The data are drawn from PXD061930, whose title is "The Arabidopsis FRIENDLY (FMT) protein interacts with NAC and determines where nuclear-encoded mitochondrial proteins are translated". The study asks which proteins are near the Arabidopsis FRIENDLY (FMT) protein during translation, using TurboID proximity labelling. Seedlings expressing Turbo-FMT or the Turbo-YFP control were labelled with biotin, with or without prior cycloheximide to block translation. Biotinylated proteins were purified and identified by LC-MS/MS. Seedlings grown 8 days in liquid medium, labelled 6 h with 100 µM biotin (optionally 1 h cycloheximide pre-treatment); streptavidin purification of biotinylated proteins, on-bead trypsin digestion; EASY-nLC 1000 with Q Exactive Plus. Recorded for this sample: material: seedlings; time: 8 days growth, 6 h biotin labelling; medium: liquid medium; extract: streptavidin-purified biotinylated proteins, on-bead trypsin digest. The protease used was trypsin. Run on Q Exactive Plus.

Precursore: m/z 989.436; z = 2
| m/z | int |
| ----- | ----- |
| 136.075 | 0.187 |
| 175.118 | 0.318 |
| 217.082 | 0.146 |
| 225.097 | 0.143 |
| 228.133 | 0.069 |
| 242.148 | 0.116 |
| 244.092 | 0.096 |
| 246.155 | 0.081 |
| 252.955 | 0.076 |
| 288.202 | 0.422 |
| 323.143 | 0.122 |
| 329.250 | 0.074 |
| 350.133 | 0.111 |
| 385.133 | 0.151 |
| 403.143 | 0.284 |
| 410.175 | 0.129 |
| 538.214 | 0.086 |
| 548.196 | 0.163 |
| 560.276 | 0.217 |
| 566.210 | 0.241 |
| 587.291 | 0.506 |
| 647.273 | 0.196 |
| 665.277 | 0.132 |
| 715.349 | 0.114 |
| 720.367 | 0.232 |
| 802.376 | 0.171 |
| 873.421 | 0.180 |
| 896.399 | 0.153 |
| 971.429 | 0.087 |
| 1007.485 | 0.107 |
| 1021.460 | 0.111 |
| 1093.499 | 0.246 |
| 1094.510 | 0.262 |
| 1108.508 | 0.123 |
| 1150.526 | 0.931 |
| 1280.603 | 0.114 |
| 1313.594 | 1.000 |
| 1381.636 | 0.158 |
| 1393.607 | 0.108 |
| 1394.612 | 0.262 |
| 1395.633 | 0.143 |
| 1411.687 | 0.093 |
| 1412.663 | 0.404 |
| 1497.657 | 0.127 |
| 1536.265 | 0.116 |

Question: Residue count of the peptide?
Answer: Its length is 17 residues.

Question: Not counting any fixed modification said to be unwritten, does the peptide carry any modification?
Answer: None to report.

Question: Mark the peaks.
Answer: 136.075 immonium Y | 175.118 y1+ | 217.082 b2+ | 350.133 internal EGY | 385.133 b4-H2O+ | 403.143 b4+ | 538.214 a5+ | 548.196 b5-H2O+ | 566.210 b5+ | 587.291 y4+ | 647.273 b6-H2O+ | 665.277 b6+ | 715.349 y5+ | 802.376 y6+ | 873.421 y7+ | 1093.499 y9+ | 1094.510 y9+ isotope | 1150.526 y10+ | 1313.594 y11+ | 1395.633 y12-NH3+ | 1412.663 y12+

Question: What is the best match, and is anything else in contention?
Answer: DTEGYVYGGYASQPWER
Conf.: almost certain